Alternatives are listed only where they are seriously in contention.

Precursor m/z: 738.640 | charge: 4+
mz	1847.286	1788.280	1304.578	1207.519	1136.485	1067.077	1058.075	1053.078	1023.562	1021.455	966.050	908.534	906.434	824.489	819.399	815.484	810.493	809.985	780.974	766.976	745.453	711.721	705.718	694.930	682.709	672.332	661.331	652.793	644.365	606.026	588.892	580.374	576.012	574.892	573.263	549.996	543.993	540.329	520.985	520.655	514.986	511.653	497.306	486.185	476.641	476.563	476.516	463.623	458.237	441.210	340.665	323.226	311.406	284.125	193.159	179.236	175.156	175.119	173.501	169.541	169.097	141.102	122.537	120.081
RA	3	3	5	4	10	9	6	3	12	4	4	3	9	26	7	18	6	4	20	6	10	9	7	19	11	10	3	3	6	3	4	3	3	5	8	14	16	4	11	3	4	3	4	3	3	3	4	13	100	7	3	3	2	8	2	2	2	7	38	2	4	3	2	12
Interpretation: (+304.21)-RK(+304.21)PSVPDTASPADDSFVDPGER, 99%
Modified residues: a TMTpro tag on the N-terminus and a TMTpro tag on K2
Matched intensity: 75%
Cleavages seen: 14 of 21
Organism: Mus musculus
Observed mass: 2950.531 Da
Marked peaks: y4 = 458.24; b10^2 = 824.49; b9^2 = 780.97; b7^2 = 694.93; b10-18^2 = 815.48; b10^3 = 550.00; b7^3 = 463.62; b14^2 = 1023.56; imm F = 120.08; b9^3 = 520.99; b14^3 = 682.71; y10 = 1136.49; y6 = 672.33; b8^2 = 745.45; b15^2 = 1067.08; y8 = 906.43; b15^3 = 711.72; y5 = 573.26; internal PAD = 284.13; y4-17 = 441.21; y1 = 175.12; y7 = 819.40; b15-18^2 = 1058.08; b13^3 = 644.37; y12 = 1304.58; b13^2 = 966.05; internal PA = 169.10; b8^3 = 497.31; y11 = 1207.52; b5^2 = 588.89; y9 = 1021.46; y12^2 = 652.79; b5-17^2 = 580.37; internal PA-28 = 141.10; b12^3 = 606.03; internal PADDS = 486.19; b12^2 = 908.53

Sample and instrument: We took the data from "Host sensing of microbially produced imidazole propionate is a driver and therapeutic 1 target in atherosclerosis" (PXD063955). Species sampled: Mus musculus. The study tests whether the microbial metabolite imidazole propionate (ImP) drives atherosclerosis through the imidazoline-1 receptor in myeloid cells. Mouse bone marrow-derived macrophages and embryonic fibroblasts were treated in vitro with or without ImP (10 µM), with or without the receptor antagonist AGN192403, for 3 h, then analysed by proteomics and phosphoproteomics. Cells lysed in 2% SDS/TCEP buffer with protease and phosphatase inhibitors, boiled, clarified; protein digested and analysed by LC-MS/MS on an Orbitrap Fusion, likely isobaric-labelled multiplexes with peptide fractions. The digesting enzyme was trypsin. The fragmentation method was HCD, and the measurements were made on Orbitrap Fusion.